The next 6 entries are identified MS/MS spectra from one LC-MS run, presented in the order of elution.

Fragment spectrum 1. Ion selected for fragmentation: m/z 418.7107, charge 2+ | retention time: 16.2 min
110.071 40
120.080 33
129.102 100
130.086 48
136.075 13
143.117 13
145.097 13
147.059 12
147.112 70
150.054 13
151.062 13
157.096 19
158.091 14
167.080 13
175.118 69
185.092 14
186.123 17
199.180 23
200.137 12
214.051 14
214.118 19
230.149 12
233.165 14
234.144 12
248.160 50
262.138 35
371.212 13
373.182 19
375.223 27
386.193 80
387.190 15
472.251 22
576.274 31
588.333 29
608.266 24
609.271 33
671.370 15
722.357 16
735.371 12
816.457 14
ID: TM[+15.9949]NVLDK
Certainty: very high, 99%
Fragment ions:
m/z 129.102: y1-H2O
m/z 147.112: y1
m/z 130.086: y1-NH3
m/z 262.138: y2
m/z 588.333: y5
m/z 375.223: y3
m/z 671.370: y6-CH4SO
m/z 185.092: b2-CH4SO
m/z 735.371: y6

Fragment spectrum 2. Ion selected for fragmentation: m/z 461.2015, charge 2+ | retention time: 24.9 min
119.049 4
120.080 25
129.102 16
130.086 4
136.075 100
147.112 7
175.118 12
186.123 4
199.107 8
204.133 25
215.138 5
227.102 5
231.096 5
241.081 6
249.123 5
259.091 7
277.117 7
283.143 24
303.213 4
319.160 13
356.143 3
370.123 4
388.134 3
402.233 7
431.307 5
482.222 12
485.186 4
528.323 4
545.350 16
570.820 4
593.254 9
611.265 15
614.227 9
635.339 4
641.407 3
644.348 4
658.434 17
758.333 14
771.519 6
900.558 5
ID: YFEYDGK
Certainty: very high, 99%
Fragment ions:
m/z 136.075: immonium Y
m/z 120.080: immonium F
m/z 204.133: y2
m/z 283.143: a2
m/z 129.102: y1-H2O
m/z 611.265: y5
m/z 758.333: y6
m/z 319.160: y3
m/z 482.222: y4
m/z 593.254: y5-H2O
m/z 277.117: int(FE)
m/z 147.112: y1
m/z 249.123: int(FE-CO)
m/z 130.086: y1-NH3
m/z 186.123: y2-H2O

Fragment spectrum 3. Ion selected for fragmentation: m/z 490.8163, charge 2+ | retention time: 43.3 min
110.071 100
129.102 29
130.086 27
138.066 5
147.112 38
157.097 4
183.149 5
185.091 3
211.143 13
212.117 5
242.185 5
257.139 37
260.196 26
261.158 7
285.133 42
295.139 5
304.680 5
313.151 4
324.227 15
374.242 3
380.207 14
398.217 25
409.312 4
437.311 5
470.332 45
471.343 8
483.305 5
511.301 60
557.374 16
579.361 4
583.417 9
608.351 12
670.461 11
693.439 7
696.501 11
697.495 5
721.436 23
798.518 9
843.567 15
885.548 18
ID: HFILPLLK
Certainty: very high, 99%
Fragment ions:
m/z 110.071: immonium H
m/z 511.301: b4
m/z 470.332: y4
m/z 285.133: b2
m/z 147.112: y1
m/z 257.139: a2
m/z 129.102: y1-H2O
m/z 130.086: y1-NH3
m/z 260.196: y2
m/z 398.217: b3
m/z 721.436: b6
m/z 843.567: y7
m/z 324.227: int(ILP)
m/z 380.207: b3-H2O
m/z 211.143: int(LP)
m/z 608.351: b5
m/z 696.501: y6
m/z 583.417: y5
m/z 693.439: a6
m/z 261.158: int(FI)
m/z 304.680: b5 2+
m/z 242.185: y2-H2O
m/z 183.149: int(LP-CO)
m/z 483.305: a4
m/z 437.311: int(ILPL)
m/z 374.242: int(FIL)

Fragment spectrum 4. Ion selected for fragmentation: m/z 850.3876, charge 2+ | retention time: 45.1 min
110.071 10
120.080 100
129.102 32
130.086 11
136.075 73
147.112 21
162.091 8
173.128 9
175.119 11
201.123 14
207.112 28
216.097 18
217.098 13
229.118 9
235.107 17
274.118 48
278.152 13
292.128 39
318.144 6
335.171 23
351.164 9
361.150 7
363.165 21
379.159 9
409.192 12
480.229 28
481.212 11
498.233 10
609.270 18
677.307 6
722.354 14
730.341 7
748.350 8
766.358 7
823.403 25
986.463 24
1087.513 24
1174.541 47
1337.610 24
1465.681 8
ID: FSGAYSTYTLEAMMK
Certainty: very high, 99%
Fragment ions:
m/z 120.080: immonium F
m/z 136.075: immonium Y
m/z 274.118: b3-H2O
m/z 1174.541: y10
m/z 292.128: b3
m/z 129.102: y1-H2O
m/z 207.112: a2
m/z 480.229: y4
m/z 823.403: y7
m/z 1087.513: y9
m/z 1337.610: y11
m/z 986.463: y8
m/z 335.171: a4
m/z 147.112: y1
m/z 363.165: b4
m/z 609.270: y5
m/z 216.097: int(SGA)
m/z 235.107: b2
m/z 722.354: y6
m/z 278.152: y2
m/z 217.098: b2-H2O
m/z 409.192: y3
m/z 130.086: y1-NH3
m/z 379.159: int(SGAY)

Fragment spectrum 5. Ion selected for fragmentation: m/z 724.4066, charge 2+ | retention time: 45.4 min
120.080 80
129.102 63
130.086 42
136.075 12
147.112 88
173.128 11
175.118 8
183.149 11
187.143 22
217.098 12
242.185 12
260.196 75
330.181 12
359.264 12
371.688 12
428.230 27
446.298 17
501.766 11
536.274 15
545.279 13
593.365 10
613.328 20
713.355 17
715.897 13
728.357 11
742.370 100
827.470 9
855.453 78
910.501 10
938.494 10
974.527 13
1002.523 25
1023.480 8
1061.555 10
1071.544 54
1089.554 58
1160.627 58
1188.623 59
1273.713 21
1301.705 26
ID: REEVVEIFSVLK
Certainty: very high, 99%
Fragment ions:
m/z 742.370: b6
m/z 147.112: y1
m/z 120.080: immonium F
m/z 855.453: b7
m/z 260.196: y2
m/z 129.102: y1-H2O
m/z 1188.623: b10
m/z 1160.627: a10
m/z 1089.554: b9
m/z 1071.544: b9-H2O
m/z 130.086: y1-NH3
m/z 428.230: b7 2+
m/z 1301.705: b11
m/z 1002.523: b8
m/z 1273.713: a11
m/z 613.328: b5
m/z 446.298: y4
m/z 536.274: b9-H2O 2+
m/z 715.897: prec-NH3 2+
m/z 974.527: a8
m/z 545.279: b9 2+
m/z 371.688: b6 2+
m/z 359.264: y3
m/z 242.185: y2-H2O
m/z 501.766: b8 2+
m/z 1061.555: a9
m/z 593.365: y5
Apparently also in the isolation window: ERVEDVPIPIYFPPESQR/3 at m/z 724.37, with y1 175.118, y6 713.355, b6 728.357, b8 938.494, y8 1023.480

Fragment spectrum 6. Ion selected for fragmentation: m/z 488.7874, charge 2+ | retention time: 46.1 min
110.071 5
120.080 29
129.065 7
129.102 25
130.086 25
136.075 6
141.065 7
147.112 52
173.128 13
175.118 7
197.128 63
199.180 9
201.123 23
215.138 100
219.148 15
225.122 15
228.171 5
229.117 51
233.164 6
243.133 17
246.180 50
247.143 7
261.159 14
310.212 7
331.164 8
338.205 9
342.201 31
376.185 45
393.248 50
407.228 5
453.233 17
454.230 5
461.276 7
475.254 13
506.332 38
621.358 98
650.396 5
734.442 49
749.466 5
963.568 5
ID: ELIDIFVK
Certainty: very high, 99%
Fragment ions:
m/z 215.138: a2
m/z 621.358: y5
m/z 147.112: y1
m/z 229.117: int(ID)
m/z 393.248: y3
m/z 246.180: y2
m/z 734.442: y6
m/z 376.185: int(DIF)
m/z 506.332: y4
m/z 342.201: int(LID)
m/z 120.080: immonium F
m/z 130.086: y1-NH3
m/z 129.102: y1-H2O
m/z 201.123: int(ID-CO)
m/z 453.233: b4-H2O
m/z 243.133: b2
m/z 219.148: int(FV-CO)
m/z 225.122: b2-H2O
m/z 261.159: int(IF)
m/z 475.254: int(DIFV)
m/z 338.205: b3-H2O
m/z 247.143: int(FV)
m/z 233.164: int(IF-CO)
m/z 228.171: y2-H2O

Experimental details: Proteins were cut into peptides with trypsin. The spectra come from Orbitrap Exploris 480, and fragmentation was by HCD.